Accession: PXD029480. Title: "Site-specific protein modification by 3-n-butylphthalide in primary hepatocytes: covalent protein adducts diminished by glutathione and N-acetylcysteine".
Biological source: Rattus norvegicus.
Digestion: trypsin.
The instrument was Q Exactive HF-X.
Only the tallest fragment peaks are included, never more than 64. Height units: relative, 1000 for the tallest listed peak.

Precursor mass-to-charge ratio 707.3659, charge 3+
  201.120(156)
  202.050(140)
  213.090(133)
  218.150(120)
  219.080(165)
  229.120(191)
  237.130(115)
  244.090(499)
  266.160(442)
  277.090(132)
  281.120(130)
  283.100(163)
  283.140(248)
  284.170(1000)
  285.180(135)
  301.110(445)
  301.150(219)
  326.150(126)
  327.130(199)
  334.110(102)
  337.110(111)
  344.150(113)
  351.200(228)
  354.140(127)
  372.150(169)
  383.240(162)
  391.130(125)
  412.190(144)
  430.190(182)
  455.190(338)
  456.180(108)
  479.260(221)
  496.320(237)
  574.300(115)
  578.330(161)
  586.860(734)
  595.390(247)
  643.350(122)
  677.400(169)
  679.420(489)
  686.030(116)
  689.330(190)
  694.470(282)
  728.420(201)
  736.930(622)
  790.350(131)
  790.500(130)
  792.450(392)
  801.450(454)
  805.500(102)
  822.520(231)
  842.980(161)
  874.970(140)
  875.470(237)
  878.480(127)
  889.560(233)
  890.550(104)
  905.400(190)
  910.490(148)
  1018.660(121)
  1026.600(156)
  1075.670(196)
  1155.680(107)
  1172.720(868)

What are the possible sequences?
* GAGDAM[+15.9949]EN[+0.9840]GKPGPVQVVLVHK (confidence 0.99)

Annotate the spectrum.
ion	m/z
internal AM[+15.9949]	219.080
internal AGD	244.090
y2-H2O	266.160
b4-H2O	283.100
y2	284.170
b4	301.110
internal N[+0.9840]GK	301.150
internal PGPV	351.200
b5-H2O	354.140
b5	372.150
y3	383.240
internal GDAM[+15.9949]	391.130
internal EN[+0.9840]GK	430.190
b6-CH4SO	455.190
internal PGPVQ	479.260
y4	496.320
internal PGPVQV	578.330
y11²⁺	586.860
y5	595.390
y13²⁺	679.420
precursor-CH4SO³⁺	686.030
y6	694.470
y14-NH3²⁺	728.420
y14²⁺	736.930
y15-H2O²⁺	792.450
y15²⁺	801.450
y7-NH3	805.500
y7	822.520
y16²⁺	874.970
y16²⁺ isotope	875.470
y17²⁺	910.490
y10	1075.670
y11-NH3	1155.680
y11	1172.720

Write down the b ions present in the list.
b4 and b5.

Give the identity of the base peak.
Assignment for m/z 284.170: y2, i.e. the last 2 residues (HK), charge 1+.

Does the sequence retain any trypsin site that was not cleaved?
There are none.

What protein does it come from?
Atlastin-3 (Atl3, Q0ZHH6), residues 14 to 34 (not unique: other genes encoding it, 1).